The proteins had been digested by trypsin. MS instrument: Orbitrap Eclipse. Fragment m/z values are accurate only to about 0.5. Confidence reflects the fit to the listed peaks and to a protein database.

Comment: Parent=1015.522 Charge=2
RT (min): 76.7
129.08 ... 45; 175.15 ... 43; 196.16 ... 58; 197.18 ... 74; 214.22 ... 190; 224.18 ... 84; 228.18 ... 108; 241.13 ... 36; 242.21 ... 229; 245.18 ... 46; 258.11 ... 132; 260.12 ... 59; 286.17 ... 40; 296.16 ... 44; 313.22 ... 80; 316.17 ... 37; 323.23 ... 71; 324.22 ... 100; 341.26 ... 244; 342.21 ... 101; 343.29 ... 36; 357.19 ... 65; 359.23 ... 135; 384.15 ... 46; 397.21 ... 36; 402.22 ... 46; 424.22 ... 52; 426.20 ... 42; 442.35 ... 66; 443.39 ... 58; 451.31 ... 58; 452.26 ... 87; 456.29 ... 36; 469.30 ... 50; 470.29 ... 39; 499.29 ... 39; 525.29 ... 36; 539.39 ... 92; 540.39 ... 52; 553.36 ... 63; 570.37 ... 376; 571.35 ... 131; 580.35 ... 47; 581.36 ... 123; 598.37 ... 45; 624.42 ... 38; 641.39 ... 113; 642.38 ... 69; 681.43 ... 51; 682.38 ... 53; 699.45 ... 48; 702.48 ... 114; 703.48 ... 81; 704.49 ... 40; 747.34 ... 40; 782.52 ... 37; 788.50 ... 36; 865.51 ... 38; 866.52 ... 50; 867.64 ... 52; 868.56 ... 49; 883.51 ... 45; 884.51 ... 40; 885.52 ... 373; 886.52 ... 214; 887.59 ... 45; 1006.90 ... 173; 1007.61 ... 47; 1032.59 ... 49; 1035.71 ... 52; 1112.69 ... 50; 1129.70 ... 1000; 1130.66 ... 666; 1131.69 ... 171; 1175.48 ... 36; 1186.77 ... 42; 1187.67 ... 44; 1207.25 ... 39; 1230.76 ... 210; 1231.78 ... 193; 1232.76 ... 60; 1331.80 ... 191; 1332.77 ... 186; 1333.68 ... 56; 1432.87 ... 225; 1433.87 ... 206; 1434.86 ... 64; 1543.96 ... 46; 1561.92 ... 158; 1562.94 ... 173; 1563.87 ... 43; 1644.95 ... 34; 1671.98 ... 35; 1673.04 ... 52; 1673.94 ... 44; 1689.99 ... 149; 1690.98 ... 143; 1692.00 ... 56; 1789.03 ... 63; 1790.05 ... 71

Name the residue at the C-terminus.
Arginine, R.

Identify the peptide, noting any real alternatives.
QLVQETTTPFPFAPNPSR (very strong)

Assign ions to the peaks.
| m/z | ion |
|---|---|
| 1129.70 | y10 |
| 1130.66 | y10 M+1 |
| 570.37 | y5 |
| 885.52 | y8 |
| 341.26 | b3 or y3-18 |
| 242.21 | b2 |
| 1432.87 | y13 |
| 886.52 | y8 M+1 |
| 1230.76 | y11 |
| 1433.87 | y13 M+1 |
| 1231.78 | y11 M+1 |
| 1331.80 | y12 |
| 214.22 | a2 |
| 1332.77 | y12 M+1 |
| 1562.94 | y14 M+1 |
| 1006.90 | precursor-18(2+) |
| 1561.92 | y14 |
| 1689.99 | y15 |
| 1690.98 | y15 M+1 |
| 359.23 | y3 |
| 571.35 | y5 M+1 |
| 581.36 | b5-17 |
| 641.39 | y6 |
| 324.22 | b3-17 |
| 452.26 | b4-17 |
| 224.18 | b2-18 |
| 313.22 | a3 |
| 1790.05 | y16 M+1 |
| 323.23 | b3-18 |
| 1789.03 | y16 |
| 553.36 | y5-17 |
| 451.31 | b4-18 |
| 682.38 | b6-17 |
| 867.64 | y8-18 |
| 681.43 | b6-18 |
| 1112.69 | y10-17 |
| 469.30 | b4 |
| 1032.59 | y9 |
| 699.45 | b6 |
| 580.35 | b5-18 |
| 245.18 | y2-17 |
| 1543.96 | y14-18 |
| 598.37 | b5 |
| 883.51 | b8-18 |
| 175.15 | y1 |
| 624.42 | y6-17 |
| 782.52 | b7-18 |
| 456.29 | y4-17 |
| 788.50 | y7 |

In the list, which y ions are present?
y1, y3, y5, y6, y7, y8, y9, y10, y11, y12, y13, y14, y15 and y16.

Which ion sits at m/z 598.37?
m/z: 598.37 | Ion: b5 | Description: the first 5 residues (QLVQE), charge 1+

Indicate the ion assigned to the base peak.
The m/z 1129.70 peak is y10, meaning the last 10 residues (PFPFAPNPSR), charge 1+.